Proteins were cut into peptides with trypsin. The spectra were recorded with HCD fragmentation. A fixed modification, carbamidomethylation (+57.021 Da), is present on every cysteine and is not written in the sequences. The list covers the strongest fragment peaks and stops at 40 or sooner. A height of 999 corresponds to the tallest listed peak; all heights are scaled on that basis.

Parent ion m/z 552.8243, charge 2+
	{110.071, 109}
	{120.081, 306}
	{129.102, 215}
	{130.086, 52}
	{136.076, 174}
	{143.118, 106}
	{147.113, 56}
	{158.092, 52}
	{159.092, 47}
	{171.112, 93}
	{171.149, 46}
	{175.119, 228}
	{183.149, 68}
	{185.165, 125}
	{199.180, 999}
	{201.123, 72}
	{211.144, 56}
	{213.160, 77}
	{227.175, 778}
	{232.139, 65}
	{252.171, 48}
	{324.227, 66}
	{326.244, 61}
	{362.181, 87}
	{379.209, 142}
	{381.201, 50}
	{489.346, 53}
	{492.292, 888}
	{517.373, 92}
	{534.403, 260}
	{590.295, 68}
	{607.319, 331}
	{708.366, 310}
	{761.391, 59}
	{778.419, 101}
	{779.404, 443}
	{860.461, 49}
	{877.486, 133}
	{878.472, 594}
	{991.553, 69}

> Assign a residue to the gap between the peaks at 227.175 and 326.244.
Taking the difference yields 99.069, in agreement with valine (V), residue mass 99.068.

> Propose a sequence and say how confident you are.
ILVATN(deam)LFGR [very high]

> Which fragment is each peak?
y1 (175.12), y2 (232.14), y3 (379.21), y4 (492.29), y5 (607.32), y6 (708.37), y7 (779.40), y8 (878.47), y9 (991.55), b2 (227.18), b3 (326.24), y1-NH3 (158.09), y3-NH3 (362.18), y5-NH3 (590.30), y7-H2O (761.39), y7-H2O^2 (381.20), y8-H2O (860.46), a2 (199.18), internal VA-CO (143.12), internal VA (171.11), internal LV-CO (185.17), internal LV (213.16), imm F (120.08)